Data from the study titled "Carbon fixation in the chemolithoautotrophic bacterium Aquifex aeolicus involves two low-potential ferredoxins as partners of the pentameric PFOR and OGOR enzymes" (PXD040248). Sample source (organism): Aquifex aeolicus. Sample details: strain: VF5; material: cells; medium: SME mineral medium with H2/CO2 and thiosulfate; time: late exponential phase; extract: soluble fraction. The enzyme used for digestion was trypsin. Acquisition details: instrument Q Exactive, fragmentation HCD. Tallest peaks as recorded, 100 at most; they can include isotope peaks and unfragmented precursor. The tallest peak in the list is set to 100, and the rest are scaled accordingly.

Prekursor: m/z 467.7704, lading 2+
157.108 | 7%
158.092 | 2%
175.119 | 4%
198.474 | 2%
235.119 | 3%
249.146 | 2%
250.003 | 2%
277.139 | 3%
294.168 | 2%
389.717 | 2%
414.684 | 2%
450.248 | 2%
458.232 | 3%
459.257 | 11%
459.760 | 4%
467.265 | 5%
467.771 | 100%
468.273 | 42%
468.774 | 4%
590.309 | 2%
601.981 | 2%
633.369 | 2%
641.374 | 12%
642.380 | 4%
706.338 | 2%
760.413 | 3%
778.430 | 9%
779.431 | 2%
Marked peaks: 175.119 is y1 | 641.374 is y7 | 778.430 is y8 | 389.717 is y8^2+ | 294.168 is b2 | 590.309 is b6 | 760.413 is b8 | 157.108 is y1-18 | 158.092 is y1-17 | 277.139 is b2-17 | 459.257 is p-17^2+ | 467.771 is p^2+ | 235.119 is internal-HP | 459.760 is p-17^2+ isotope | 468.273 is p^2+ isotope | 468.774 is p^2+ 2nd isotope | 642.380 is y7 isotope | 779.431 is y8 isotope
Candidate: RHPAGALGR (very high)
Mods: none; Matched intensity: 90%; Bond coverage: 4 of 8; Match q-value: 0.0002; Protein match: Uncharacterized phosphosugar isomerase aq_1546 (aq_1546, O67500); Location: 186-194